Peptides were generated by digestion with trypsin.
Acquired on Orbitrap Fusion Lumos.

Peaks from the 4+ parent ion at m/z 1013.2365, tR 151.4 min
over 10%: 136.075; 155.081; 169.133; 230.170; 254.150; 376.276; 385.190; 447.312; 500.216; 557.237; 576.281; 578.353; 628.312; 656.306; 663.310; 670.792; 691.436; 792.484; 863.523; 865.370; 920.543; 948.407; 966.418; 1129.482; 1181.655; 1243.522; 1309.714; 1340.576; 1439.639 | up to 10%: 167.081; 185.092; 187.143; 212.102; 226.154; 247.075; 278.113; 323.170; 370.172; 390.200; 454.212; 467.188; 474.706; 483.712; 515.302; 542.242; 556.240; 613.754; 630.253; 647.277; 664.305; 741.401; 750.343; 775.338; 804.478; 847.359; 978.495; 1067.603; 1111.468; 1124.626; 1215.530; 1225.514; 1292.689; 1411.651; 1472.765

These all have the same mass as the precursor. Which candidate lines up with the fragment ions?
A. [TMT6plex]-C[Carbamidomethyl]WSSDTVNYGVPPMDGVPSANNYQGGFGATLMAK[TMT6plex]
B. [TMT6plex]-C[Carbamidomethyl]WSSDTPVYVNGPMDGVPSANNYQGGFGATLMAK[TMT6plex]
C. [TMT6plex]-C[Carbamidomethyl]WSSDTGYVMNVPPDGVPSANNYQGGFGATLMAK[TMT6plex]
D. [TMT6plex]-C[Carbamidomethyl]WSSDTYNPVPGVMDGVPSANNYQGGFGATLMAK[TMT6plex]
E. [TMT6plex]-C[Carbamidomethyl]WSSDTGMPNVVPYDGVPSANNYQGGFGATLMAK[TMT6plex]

Option D, [TMT6plex]-C[Carbamidomethyl]WSSDTYNPVPGVMDGVPSANNYQGGFGATLMAK[TMT6plex]. How many b and y ions does each candidate match? 19 for A, 19 for B, 19 for C, 23 for D and 19 for E.

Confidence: 0.99
Annotation: 136.075 Imm-Y | 155.081 int PG | 167.081 int PS-H2O | 185.092 int PS | 212.102 int NP | 230.170 whole tag | 247.075 int MD | 254.150 int VPG | 278.113 int YN | 370.172 int PSAN | 376.276 y1 | 385.190 int PGVM | 390.200 b1 | 447.312 y2 | 500.216 int PGVMD | 557.237 int PGVMDG | 576.281 b2 | 578.353 y3 | 647.277 int PSANNY | 663.310 b3 | 691.436 y4 | 750.343 b4 | 792.484 y5 | 847.359 b5-H2O | 863.523 y6 | 865.370 b5 | 920.543 y7 | 948.407 b6-H2O | 966.418 b6 | 978.495 y17++ | 1067.603 y8 | 1111.468 b7-H2O | 1124.626 y9 | 1129.482 b7 | 1181.655 y10 | 1215.530 a8 | 1225.514 b8-H2O | 1243.522 b8 | 1292.689 y11-NH3 | 1309.714 y11 | 1340.576 b9 | 1411.651 a10 | 1439.639 b10 | 1472.765 y12